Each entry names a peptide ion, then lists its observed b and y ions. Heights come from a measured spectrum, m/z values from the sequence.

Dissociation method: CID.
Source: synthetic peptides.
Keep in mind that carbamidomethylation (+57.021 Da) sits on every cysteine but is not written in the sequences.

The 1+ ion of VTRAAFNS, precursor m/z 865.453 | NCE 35
357.224 (Intensität 140) b3
367.161 (Intensität 20) y3
428.262 (Intensität 40) b4
438.198 (Intensität 30) y4
499.299 (Intensität 40) b5
646.367 (Intensität 110) b6
665.337 (Intensität 120) y6
760.410 (Intensität 999) b7
766.384 (Intensität 40) y7

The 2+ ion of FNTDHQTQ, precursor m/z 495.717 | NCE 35
147.076 (Intensität 90) y1
248.124 (Intensität 130) y2
262.119 (Intensität 290) b2
363.166 (Intensität 50) b3
365.162 (Intensität 10) y6^2
376.183 (Intensität 40) y3
422.183 (Intensität 90) y7^2
422.683 (Intensität 90) b7^2
478.193 (Intensität 999) b4
513.242 (Intensität 100) y4
615.252 (Intensität 40) b5
628.269 (Intensität 70) y5
729.316 (Intensität 450) y6
743.311 (Intensität 80) b6
843.359 (Intensität 90) y7
844.358 (Intensität 549) b7

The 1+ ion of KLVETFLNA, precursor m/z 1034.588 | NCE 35
341.255 (Intensität 10) b3
470.297 (Intensität 70) b4
565.298 (Intensität 20) y5
571.345 (Intensität 80) b5
694.341 (Intensität 30) y6
718.413 (Intensität 320) b6
793.409 (Intensität 30) y7
831.497 (Intensität 999) b7
906.493 (Intensität 20) y8
945.540 (Intensität 569) b8

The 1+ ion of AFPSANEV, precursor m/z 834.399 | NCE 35
474.235 (Intensität 30) b5
588.278 (Intensität 40) b6
616.294 (Intensität 999) y6
717.320 (Intensität 190) b7
763.362 (Intensität 10) y7

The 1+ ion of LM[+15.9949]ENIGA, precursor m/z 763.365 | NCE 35
261.127 (Intensität 20) b2
374.203 (Intensität 20) y4
390.169 (Intensität 40) b3
503.246 (Intensität 50) y5
504.212 (Intensität 130) b4
617.296 (Intensität 999) b5
674.318 (Intensität 100) b6